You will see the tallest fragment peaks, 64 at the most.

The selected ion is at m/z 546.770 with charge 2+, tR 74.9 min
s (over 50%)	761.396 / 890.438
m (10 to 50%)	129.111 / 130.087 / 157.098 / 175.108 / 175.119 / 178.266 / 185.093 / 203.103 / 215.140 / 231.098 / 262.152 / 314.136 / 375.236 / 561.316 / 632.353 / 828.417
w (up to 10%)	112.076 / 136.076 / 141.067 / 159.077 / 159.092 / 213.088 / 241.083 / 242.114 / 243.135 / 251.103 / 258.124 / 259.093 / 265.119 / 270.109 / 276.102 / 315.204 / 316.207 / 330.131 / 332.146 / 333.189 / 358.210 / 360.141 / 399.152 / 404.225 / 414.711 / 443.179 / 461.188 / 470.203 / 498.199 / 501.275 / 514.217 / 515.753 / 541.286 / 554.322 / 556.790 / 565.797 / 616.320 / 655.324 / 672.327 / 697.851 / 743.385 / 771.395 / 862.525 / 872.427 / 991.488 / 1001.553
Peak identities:
  175.12 y1 +R
  262.15 y2 +S
  375.24 y3 +L
  561.32 y4 +W
  632.35 y5 +A
  761.40 y6 +E
  890.44 y7 +E
  991.49 y8 +T
  203.10 b2 +TT
  332.15 b3 +E
  461.19 b4 +E
  358.21 y3-NH3
  743.39 y6-H2O
  872.43 y7-H2O
  185.09 b2-H2O
  314.14 b3-H2O
  443.18 b4-H2O
  514.22 b5-H2O
  175.11 a2
  213.09 internal TE-H2O
  231.10 internal TE
  241.08 internal EE-H2O
  258.12 internal AW
  259.09 internal EE
  330.13 internal EEA
  360.14 internal TEE
  159.09 Imm-W
Leading candidate: TTEEAWLSR
P(correct): 0.99
Runners-up: none in contention
Chemical formula: C47H73N13O17
Calculated monoisotopic mass: 1091.5247 Da
Cleavages seen: 8 of 8
Protein match: Isoleucine--tRNA ligase (ileS, Q2KBZ3)
Precursor neutral mass: 1091.525 Da

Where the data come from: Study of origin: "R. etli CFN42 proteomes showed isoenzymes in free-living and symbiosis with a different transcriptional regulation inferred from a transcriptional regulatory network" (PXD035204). The analysed material came from Rhizobium etli CFN 42. Protease for the digest: trypsin. Instrument: LTQ, HCD.